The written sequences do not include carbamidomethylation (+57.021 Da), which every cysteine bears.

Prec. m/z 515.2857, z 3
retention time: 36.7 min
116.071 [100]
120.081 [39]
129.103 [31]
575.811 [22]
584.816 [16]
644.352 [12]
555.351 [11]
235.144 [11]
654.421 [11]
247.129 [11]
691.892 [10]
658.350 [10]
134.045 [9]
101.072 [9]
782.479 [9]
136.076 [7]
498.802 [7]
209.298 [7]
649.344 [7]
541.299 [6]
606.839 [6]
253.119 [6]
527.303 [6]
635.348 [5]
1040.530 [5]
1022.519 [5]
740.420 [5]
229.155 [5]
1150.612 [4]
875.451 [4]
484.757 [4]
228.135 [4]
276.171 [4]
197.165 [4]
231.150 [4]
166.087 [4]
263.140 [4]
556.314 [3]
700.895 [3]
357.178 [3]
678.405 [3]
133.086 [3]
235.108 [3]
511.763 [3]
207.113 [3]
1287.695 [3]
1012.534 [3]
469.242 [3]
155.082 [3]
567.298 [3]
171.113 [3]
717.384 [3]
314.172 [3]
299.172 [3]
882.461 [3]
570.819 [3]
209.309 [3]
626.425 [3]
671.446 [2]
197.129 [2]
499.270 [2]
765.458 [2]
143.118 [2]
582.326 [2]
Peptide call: KFSAPRHGSLSFLP [probable]
Chemical formula: C72H110N20O18 | Calculated monoisotopic mass: 1542.8307 Da | Mass error: +3.0 ppm | Share of listed intensity explained: 45% | Bonds covered: 6 of 13 | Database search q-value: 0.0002
Ions assigned:
y_1: 116.071
y_2: 229.155
b_2: 276.171
b_9 2+: 484.757
b_10 2+: 541.299
b_11 2+: 584.816
b_12 2+: 658.350
y_11-H2O 2+: 582.326
b_11-H2O: 1150.612
b_11-H2O 2+: 575.811
b_12-H2O 2+: 649.344
int. FS-CO: 207.113
int. FS: 235.108
immonium F: 120.081

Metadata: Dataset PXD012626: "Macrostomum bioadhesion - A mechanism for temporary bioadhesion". The sample is from Macrostomum lignano. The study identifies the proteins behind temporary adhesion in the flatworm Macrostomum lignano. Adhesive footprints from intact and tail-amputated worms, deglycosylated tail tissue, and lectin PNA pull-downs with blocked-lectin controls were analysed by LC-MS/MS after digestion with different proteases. The sample: strain: DV1; material: tail tissue; extract: deglycosylated. Enzyme used for proteolysis: Lys-N. Fragmentation: HCD; instrument: Q Exactive.